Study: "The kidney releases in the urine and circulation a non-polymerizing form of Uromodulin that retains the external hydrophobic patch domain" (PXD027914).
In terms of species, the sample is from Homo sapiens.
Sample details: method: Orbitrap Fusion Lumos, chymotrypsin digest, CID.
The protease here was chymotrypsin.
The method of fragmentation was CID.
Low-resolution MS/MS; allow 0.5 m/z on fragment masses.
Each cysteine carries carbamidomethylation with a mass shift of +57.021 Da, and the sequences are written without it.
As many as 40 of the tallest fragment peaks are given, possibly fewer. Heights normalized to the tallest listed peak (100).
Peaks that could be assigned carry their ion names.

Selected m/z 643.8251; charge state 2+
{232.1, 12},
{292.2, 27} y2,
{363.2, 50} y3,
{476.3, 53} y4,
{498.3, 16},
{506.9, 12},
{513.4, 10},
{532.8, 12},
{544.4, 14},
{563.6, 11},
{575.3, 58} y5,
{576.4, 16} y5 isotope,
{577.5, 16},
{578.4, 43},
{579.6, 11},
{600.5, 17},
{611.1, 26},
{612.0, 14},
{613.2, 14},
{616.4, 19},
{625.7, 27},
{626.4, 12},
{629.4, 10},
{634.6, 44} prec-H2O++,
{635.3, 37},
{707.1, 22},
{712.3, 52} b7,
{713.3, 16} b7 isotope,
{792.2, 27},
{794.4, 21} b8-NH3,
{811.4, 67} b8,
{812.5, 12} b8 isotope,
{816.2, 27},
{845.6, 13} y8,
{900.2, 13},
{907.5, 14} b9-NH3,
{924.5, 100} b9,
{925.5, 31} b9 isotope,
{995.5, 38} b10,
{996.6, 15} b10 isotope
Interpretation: TQPDGNVVIACL (confidence 0.99)
Formula: C54H91N15O19S | Mass error: +1.6 ppm | Bond coverage: 5 of 11 | From protein: Immunoglobulin heavy constant alpha 1 (IGHA1, P01876) | Residues: 16-27 | Organism: Homo sapiens | Order not shown by the fragments: T1-D4, G5-V7, C11-L12